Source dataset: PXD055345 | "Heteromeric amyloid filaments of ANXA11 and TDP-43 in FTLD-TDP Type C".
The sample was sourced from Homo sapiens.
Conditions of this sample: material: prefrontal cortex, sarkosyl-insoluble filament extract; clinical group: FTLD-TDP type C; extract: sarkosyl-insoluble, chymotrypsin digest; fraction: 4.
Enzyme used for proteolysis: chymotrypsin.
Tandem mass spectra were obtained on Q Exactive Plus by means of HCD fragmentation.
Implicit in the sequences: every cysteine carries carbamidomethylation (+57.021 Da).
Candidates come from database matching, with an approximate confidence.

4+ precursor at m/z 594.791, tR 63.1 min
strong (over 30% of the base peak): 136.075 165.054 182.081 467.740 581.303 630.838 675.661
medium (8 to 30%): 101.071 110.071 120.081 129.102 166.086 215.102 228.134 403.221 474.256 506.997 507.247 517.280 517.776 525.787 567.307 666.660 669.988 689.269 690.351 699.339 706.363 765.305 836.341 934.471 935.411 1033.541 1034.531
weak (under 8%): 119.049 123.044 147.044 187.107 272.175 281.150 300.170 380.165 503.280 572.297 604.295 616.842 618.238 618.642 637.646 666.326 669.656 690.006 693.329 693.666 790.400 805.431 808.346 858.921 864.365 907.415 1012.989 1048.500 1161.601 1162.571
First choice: VDTPRHVEVQVFGDHHGNAVY
Est. probability: 0.99
Modified residues: none
Calculated monoisotopic mass: 2375.1407 Da
Share of listed intensity explained: 62%
Cleavages seen: 14 of 20
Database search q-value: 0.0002
Source protein: Methylcrotonoyl-CoA carboxylase subunit alpha, mitochondrial (MCCC1, Q96RQ3)
Position in protein: 250-270
Identified fragments: 101.071 = Imm-Q, 110.071 = Imm-H, 120.081 = Imm-F, 136.075 = Imm-Y, 182.081 = y1, 187.107 = a2, 215.102 = b2, 228.134 = internal VQ, 281.150 = y2, 380.165 = internal HGNA, 403.221 = b7 2+, 467.740 = b8 2+, 517.280 = b9 2+, 572.297 = b10-H2O 2+, 581.303 = b10 2+, 618.642 = b16 3+, 630.838 = b11 2+, 637.646 = b17 3+, 675.661 = b18 3+, 699.339 = b19 3+, 706.363 = b6, 790.400 = b14 2+, 805.431 = b7, 858.921 = b15 2+, 934.471 = b8, 1012.989 = b18 2+, 1033.541 = b9, 1048.500 = b19 2+, 1161.601 = b10